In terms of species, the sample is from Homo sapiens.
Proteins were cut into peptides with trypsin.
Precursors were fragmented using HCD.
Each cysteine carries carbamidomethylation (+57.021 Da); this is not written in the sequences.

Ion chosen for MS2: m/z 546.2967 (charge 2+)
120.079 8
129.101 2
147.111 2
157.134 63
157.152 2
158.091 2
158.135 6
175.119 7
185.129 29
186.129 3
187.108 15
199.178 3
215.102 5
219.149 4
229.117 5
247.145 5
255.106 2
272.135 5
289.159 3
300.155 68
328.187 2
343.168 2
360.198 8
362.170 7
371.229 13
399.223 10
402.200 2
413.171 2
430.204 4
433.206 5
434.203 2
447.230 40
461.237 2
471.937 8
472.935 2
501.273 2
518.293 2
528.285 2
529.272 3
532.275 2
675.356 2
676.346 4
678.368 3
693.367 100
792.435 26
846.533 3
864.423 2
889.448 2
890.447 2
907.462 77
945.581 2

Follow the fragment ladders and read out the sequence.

Precursor m/z 546.2967, charge 2+, neutral mass 1090.579 Da.

The y series is read from the C-terminus and starts from water plus a proton (19.018):
y1 175.119: +156.101 = R
y2 289.159: +114.040 = N
y3 360.198: +71.039 = A
y4 447.230: +87.032 = S
y6 693.367: +246.137 = a gap, perhaps F + V
y7 792.435: +99.068 = V
y8 907.462: +115.027 = maybe D
Remaining mass between the last y ion and MH+: 184.12 = a gap, perhaps A + L/I

Here is the b series, read from the N-terminus and starting from a proton (1.007):
b2 185.129: +184.122 = a gap, perhaps A + L/I
b3 300.155: +115.026 = maybe D
b4 399.223: +99.068 = V

Partial sequence: [184.122][115.026]V[246.137]SANR.

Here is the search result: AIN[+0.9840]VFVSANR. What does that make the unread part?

184.122 Da is AI, whose residues add up to 184.121.
115.026 Da is N[+0.9840], whose residues add up to 115.027.
246.137 Da is FV, whose residues add up to 246.137.
The whole peptide comes to 1090.577 Da, against 1090.579 measured.

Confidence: 0.99
Peak assignments: {"y1": 175.119, "y2": 289.159, "y3": 360.198, "y4": 447.230, "y6": 693.367, "y7": 792.435, "y8": 907.462, "b2": 185.129, "b3": 300.155, "b4": 399.223, "y1-NH3": 158.091, "y2-NH3": 272.135, "y3-NH3": 343.168, "y4-NH3": 430.204, "y6-H2O": 675.356, "y6-NH3": 676.346, "y8-H2O": 889.448, "b5-H2O": 528.285, "a2": 157.134, "a4": 371.229, "internal-VS": 187.108, "internal-N[+0.9840]V": 215.102, "internal-VF-CO": 219.149, "internal-IN[+0.9840]": 229.117, "internal-VF": 247.145, "internal-IN[+0.9840]V": 328.187, "internal-N[+0.9840]VF": 362.170, "internal-N[+0.9840]VFV": 461.237, "Imm-F": 120.079, "a2 isotope": 158.135, "y8-H2O isotope": 890.447}